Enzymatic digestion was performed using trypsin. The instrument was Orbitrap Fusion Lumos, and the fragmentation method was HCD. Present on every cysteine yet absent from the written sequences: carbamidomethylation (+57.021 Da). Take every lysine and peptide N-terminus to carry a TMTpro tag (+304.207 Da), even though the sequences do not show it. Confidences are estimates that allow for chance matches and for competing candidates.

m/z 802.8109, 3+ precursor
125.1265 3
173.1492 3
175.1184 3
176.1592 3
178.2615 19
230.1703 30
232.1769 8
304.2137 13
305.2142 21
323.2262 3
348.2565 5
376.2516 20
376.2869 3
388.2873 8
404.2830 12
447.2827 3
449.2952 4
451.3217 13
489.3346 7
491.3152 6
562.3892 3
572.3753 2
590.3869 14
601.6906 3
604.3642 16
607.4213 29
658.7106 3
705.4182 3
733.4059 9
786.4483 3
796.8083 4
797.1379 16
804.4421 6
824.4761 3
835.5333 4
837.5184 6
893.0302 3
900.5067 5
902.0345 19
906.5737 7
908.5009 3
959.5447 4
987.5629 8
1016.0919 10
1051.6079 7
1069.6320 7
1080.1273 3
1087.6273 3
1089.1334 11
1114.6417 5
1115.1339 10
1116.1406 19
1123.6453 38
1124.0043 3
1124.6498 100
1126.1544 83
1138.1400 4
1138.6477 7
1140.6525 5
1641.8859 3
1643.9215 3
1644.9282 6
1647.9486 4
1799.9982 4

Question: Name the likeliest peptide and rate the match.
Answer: ALDEATKYALDRK
Match confidence: confident

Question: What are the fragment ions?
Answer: 304.21 [y2 2+], 305.21 [tag ion], 348.26 [a1], 376.25 [b1], 451.32 [y1], 489.33 [b2], 601.69 [y10 3+], 604.36 [b3], 607.42 [y2], 705.42 [y3-NH3], 733.41 [b4], 786.45 [b9 2+], 796.81 [p-H2O 3+], 797.14 [p-NH3 3+], 804.44 [b5], 835.53 [y4], 837.52 [y9 2+], 893.03 [y10-H2O 2+], 900.51 [b11 2+], 902.03 [y10 2+], 906.57 [y5], 959.54 [y11 2+], 1016.09 [y12 2+], 1069.63 [y6], 1800.00 [b11]